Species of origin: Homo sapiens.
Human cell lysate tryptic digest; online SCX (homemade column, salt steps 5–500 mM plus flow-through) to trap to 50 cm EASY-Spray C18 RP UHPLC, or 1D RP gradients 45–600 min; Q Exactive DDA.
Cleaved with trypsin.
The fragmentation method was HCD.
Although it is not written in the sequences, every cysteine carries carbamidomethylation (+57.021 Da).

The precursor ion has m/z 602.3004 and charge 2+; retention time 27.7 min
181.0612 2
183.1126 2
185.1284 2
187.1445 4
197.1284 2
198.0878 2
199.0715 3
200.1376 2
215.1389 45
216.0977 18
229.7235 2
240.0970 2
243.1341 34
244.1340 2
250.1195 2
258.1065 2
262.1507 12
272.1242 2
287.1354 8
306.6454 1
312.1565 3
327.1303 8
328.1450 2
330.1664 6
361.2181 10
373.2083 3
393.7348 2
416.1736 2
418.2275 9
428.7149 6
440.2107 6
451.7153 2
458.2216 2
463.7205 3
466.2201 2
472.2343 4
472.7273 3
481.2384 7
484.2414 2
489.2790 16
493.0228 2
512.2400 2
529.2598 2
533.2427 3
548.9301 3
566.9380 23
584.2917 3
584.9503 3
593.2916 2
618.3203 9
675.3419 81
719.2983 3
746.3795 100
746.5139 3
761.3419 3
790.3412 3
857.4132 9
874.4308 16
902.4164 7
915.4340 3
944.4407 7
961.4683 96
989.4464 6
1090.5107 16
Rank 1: LESQAGQ[+0.9840]QVSR
Est. probability: 98%
Mods: deamidation on Q7 | Chemical formula: C48H82N16O20 | Matched intensity: 81% | Bond coverage: 9 of 10 | Protein: Tuberin (TSC2, P49815) | Position in protein: 1112-1122 | Precursor neutral mass: 1202.586 Da | Order not shown by the fragments: S10-R11
Explained peaks: 198.0878 [internal-SQ-H2O] | 215.1389 [a2+] | 216.0977 [internal-SQ] | 243.1341 [b2+] | 258.1065 [internal-Q[+0.9840]Q] | 262.1507 [y2+] | 287.1354 [internal-SQA] | 312.1565 [b3-H2O+] | 330.1664 [b3+] | 361.2181 [y3+] | 428.7149 [y8-H2O++] | 440.2107 [b4-H2O+] | 458.2216 [b4+] | 472.2343 [y9-H2O++] | 472.7273 [y9-NH3++] | 481.2384 [y9++] | 489.2790 [y4+] | 512.2400 [b5-NH3+] | 529.2598 [b5+] | 593.2916 [precursor-H2O++] | 618.3203 [y5+] | 675.3419 [y6+] | 746.3795 [y7+] | 857.4132 [y8-NH3+] | 874.4308 [y8+] | 944.4407 [y9-NH3+] | 961.4683 [y9+] | 1090.5107 [y10+]